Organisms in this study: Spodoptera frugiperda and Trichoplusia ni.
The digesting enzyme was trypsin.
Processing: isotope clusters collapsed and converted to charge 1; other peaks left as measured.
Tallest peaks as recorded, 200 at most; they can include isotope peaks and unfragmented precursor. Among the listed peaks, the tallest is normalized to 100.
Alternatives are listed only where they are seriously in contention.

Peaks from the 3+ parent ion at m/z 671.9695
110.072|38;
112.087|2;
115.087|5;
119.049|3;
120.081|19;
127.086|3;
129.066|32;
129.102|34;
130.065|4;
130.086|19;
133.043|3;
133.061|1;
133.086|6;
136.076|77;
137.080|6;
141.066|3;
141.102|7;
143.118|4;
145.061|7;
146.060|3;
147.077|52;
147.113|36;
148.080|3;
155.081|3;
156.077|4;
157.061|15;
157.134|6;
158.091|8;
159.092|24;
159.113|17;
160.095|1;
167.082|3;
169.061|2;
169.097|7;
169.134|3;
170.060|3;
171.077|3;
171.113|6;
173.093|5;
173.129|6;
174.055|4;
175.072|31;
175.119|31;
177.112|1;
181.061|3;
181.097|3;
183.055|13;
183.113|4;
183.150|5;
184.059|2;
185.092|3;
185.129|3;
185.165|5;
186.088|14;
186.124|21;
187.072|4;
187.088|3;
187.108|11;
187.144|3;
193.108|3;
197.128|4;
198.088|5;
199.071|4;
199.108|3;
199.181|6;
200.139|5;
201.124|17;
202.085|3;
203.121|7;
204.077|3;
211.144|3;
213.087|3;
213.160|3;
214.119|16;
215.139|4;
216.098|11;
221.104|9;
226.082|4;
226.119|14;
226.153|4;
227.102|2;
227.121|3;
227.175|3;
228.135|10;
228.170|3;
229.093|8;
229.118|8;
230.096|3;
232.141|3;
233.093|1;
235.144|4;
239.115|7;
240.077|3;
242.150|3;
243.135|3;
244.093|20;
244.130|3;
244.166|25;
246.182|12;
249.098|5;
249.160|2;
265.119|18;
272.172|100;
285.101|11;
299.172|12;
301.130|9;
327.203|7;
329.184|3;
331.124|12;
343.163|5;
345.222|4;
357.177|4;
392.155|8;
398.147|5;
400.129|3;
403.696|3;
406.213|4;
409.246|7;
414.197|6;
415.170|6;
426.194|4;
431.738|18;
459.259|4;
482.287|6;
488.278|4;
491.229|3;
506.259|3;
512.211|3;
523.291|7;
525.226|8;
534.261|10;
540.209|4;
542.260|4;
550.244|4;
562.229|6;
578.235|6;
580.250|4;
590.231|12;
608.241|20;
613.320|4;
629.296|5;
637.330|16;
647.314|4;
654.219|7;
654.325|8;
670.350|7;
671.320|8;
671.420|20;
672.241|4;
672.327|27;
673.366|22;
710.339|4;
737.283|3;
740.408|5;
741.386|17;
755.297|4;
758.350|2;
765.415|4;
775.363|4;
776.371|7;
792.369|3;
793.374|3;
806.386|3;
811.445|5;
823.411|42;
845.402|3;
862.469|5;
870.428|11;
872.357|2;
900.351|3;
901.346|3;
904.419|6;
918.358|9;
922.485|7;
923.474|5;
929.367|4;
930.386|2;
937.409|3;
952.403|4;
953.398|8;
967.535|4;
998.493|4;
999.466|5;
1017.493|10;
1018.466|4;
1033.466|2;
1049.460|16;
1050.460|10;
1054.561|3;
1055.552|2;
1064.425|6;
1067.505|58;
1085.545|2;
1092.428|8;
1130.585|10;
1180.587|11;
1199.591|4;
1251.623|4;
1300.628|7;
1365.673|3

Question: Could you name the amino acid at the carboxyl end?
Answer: The residue is lysine (K).

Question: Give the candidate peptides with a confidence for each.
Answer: SSSGEEHTNYVWNNYVK, 0.99

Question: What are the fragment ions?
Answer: 147.113 -> y1 | 246.182 -> y2 | 409.246 -> y3 | 523.291 -> y4 | 637.330 -> y5 | 823.411 -> y6 | 922.485 -> y7 | 1085.545 -> y8 | 1199.591 -> y9 | 1300.628 -> y10 | 175.072 -> b2 | 929.367 -> b9 | 1092.428 -> b10 | 129.102 -> y1-H2O | 130.086 -> y1-NH3 | 228.170 -> y2-H2O | 506.259 -> y4-NH3 | 806.386 -> y6-NH3 | 403.696 -> y6-NH3^2+ | 710.339 -> y11-H2O^2+ | 775.363 -> y12-NH3^2+ | 157.061 -> b2-H2O | 244.093 -> b3-H2O | 147.077 -> a2 | 1064.425 -> a10 | 392.155 -> NNY internal | 415.170 -> WNN internal | 491.229 -> NNYV internal | 578.235 -> WNNY internal | 110.072 -> imm(H) | 136.076 -> imm(Y) | 159.092 -> imm(W) | 137.080 -> imm(Y) isotope | 148.080 -> a2 isotope | 160.095 -> imm(W) isotope

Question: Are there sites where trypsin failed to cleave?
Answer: Zero missed sites.

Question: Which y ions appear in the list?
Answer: y1, y2, y3, y4, y5, y6, y7, y8, y9 and y10.

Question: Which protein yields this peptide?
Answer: Syntaxin-18 (SFRICE_002473, A0A2H1VLK1, Spodoptera frugiperda), residues 521 to 537 (not unique: other genes encoding it, 1).

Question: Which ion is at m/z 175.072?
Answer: Ion: b2. m/z: 175.072. Corresponds to the first 2 residues (SS), charge 1+.